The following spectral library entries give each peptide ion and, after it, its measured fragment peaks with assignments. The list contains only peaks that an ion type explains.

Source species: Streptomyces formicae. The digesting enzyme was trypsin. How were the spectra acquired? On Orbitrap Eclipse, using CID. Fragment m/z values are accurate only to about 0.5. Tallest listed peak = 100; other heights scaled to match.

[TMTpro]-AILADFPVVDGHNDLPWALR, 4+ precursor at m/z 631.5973
321.72 11 y5^2
337.33 8 b4^2
489.40 16 b2
530.43 69 y14^3
545.23 5 y4
579.34 14 y15^3
602.40 20 b3
642.36 24 y5
643.45 5 y5 M+1
696.86 4 y12^2
746.43 15 y13^2
788.51 46 b5
789.50 10 b5 M+1
794.95 100 y14^2
884.87 13 b14^2
925.94 17 y16^2
935.56 20 b6
936.54 6 b6 M+1
941.93 13 b15^2
961.44 9 y17^2
Chance of being right: 99%

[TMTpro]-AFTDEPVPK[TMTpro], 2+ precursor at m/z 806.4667
376.21 12 b1
451.33 6 y1
523.34 8 b2
548.38 100 y2
624.42 5 b3
739.45 49 b4
744.54 34 y4
797.58 27 precursor-H2O^2
840.45 4 a5
855.52 15 y5-H2O
868.44 41 b5
869.47 4 b5 M+1
873.52 21 y5
965.59 4 b6
988.52 6 y6
1036.65 8 a7
1064.59 86 b7
1065.64 12 b7 M+1
1089.62 9 y7
1236.73 12 y8
1237.69 3 y8 M+1
Chance of being right: 99%

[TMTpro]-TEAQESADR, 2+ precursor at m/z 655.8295
406.29 4 b1
431.15 5 y4-NH3
448.24 18 y4
535.33 4 b2
606.37 9 b3
646.95 100 precursor-H2O^2
734.50 4 b4
776.34 8 y7
863.49 19 b5
905.36 6 y8
1136.51 36 b8
Chance of being right: 99%